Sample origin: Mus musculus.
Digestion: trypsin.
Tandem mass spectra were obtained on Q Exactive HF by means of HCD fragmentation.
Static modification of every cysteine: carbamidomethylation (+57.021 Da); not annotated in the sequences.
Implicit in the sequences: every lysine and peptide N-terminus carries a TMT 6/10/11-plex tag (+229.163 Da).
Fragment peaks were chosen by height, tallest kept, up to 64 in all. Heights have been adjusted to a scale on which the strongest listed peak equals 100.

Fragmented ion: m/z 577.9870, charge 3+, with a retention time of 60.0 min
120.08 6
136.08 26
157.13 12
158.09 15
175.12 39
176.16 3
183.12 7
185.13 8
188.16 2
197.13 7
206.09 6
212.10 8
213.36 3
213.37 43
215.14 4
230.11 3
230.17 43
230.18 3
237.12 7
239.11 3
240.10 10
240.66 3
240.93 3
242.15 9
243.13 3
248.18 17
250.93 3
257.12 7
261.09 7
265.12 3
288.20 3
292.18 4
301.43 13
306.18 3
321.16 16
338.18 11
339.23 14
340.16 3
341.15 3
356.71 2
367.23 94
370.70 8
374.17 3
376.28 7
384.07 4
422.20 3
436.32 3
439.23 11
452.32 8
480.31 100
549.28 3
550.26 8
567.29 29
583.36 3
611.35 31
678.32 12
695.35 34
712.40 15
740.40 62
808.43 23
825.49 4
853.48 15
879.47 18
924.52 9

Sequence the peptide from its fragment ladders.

From precursor m/z 577.9870 and charge 3+, the neutral mass comes to 1730.939 Da.

y series, C-terminal residue first, counted from water plus a proton (19.018):
y1 175.12: +156.10 = R
y2 338.18: +163.06 = Y
y3 439.23: +101.05 = T
y4 567.29: +128.06 = Q
y5 695.35: +128.06 = Q
y6 808.43: +113.08 = L/I
y7 879.47: +71.04 = A
Taking the last y ion from MH+ leaves 852.48 = a stretch that the mass alone does not identify

With a proton (1.007) as the starting point, the b ladder from the N-terminus reads:
b1 367.23: +366.22 = H with the terminal +229.16
b2 480.31: +113.08 = L/I
b3 611.35: +131.04 = M
b4 740.40: +129.05 = E
b5 853.48: +113.08 = L/I
b6 924.52: +71.04 = A

HLMELALQQTYR is the matched peptide, and its calculated mass is 1730.934 Da. The ladders do not distinguish L from I.

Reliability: 0.99
Ions assigned:
m/z 480.31: b2
m/z 367.23: b1
m/z 740.40: b4
m/z 230.17: cleaved tag
m/z 175.12: y1
m/z 695.35: y5
m/z 611.35: b3
m/z 567.29: y4
m/z 136.08: imm. Y
m/z 808.43: y6
m/z 879.47: y7
m/z 321.16: y2-NH3
m/z 853.48: b5
m/z 158.09: y1-NH3
m/z 712.40: a4
m/z 339.23: a1
m/z 157.13: LA-CO internal
m/z 678.32: y5-NH3
m/z 338.18: y2
m/z 439.23: y3
m/z 924.52: b6
m/z 242.15: LQ internal
m/z 185.13: LA internal
m/z 370.70: b4²⁺
m/z 452.32: a2
m/z 212.10: QT-H2O internal
m/z 550.26: y4-NH3
m/z 237.12: TY-CO internal
m/z 261.09: ME internal
m/z 257.12: QQ internal
m/z 825.49: a5
m/z 215.14: EL-CO internal
m/z 230.11: QT internal
m/z 583.36: a3
m/z 240.66: b2²⁺
m/z 374.17: LME internal
m/z 549.28: y4-H2O
m/z 422.20: y3-NH3
m/z 306.18: b3²⁺
m/z 243.13: EL internal
m/z 265.12: TY internal